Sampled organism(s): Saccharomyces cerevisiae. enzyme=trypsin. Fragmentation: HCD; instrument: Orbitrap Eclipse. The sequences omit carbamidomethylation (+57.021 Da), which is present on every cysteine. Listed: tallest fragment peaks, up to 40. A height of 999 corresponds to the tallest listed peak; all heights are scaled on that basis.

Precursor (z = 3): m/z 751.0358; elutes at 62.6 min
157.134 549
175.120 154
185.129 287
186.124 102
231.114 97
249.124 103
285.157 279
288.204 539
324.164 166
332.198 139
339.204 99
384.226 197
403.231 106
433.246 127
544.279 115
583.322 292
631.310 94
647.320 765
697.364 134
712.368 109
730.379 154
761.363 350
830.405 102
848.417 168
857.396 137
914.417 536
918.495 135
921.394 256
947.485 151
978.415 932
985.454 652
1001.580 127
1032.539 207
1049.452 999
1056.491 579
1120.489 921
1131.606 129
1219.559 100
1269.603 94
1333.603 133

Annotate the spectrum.
175.120 -> y1, 288.204 -> y2, 403.231 -> y3, 647.320 -> y5, 324.164 -> y5 2+, 761.363 -> y6, 921.394 -> y7, 978.415 -> y8, 1049.452 -> y9, 1120.489 -> y10, 1219.559 -> y11, 1333.603 -> y12, 185.129 -> b2, 332.198 -> b3, 433.246 -> b4, 918.495 -> b8, 1032.539 -> b9, 1131.606 -> b10, 583.322 -> y5-CH4SO, 697.364 -> y6-CH4SO, 857.396 -> y7-CH4SO, 914.417 -> y8-CH4SO, 985.454 -> y9-CH4SO, 1056.491 -> y10-CH4SO, 1269.603 -> y12-CH4SO, 544.279 -> b5-H2O, 631.310 -> b6-H2O, 730.379 -> b7-H2O, 157.134 -> a2, 231.114 -> internal FT-H2O, 249.124 -> internal FT, 285.157 -> internal K(+42.01)N, 384.226 -> internal VK(+42.01)N

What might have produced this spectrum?
- AIFTESVK(+42.01)NVAAGCNPM(+15.99)DLR (very high)

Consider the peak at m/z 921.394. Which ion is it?
Peak at m/z 921.394, assigned y7: the last 7 residues (CNPMDLR), charge 1+.